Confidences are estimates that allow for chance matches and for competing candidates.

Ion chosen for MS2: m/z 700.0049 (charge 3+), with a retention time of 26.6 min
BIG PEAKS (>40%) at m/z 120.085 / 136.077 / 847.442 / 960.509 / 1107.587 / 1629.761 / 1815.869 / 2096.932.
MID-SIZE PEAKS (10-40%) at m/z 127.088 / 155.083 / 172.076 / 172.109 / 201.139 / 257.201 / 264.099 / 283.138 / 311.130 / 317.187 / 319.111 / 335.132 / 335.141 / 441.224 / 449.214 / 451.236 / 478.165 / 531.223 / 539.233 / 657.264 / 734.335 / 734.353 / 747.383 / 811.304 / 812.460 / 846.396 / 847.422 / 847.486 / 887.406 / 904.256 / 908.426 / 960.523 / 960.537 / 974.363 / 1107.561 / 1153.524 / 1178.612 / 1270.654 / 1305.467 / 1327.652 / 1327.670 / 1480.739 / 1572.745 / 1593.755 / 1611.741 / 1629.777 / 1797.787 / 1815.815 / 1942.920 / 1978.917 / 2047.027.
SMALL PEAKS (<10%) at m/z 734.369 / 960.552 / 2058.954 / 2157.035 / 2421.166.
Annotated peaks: 264.099 = y2, 449.214 = y4, 734.369 = y6, 847.442 = y7, 960.523 = y8, 1107.587 = y9, 1270.654 = y10, 1327.670 = y11, 1572.745 = y13, 1629.777 = y14, 1815.869 = y15, 908.426 = y15 2+, 155.083 = b2, 283.138 = b3, 1611.741 = y14-H2O, 811.304 = b8-NH3, 974.363 = b9-NH3, 127.088 = a2, 335.132 = internal-NGY, 136.077 = imm. Y
Proposed sequence: GPQWGMNGYFLIERGKNM
Assignment confidence: near certain, 99%
Chemical formula: C94H140N26O25S2; Mass error: +0.2 ppm; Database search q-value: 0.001; Source protein: Pro-cathepsin H (CTSH, P09668); Location: 304-321; Protein's organism: Homo sapiens; Neutral mass: 2096.993 Da; Residues whose order the peaks leave open: G1-P2, M6-N7, E13-R14, G15-K16, N17-M18

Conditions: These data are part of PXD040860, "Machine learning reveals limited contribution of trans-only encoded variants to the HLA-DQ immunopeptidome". The sample comes from Homo sapiens. No protease was added before measurement. Tandem mass spectra were obtained on TripleTOF 5600.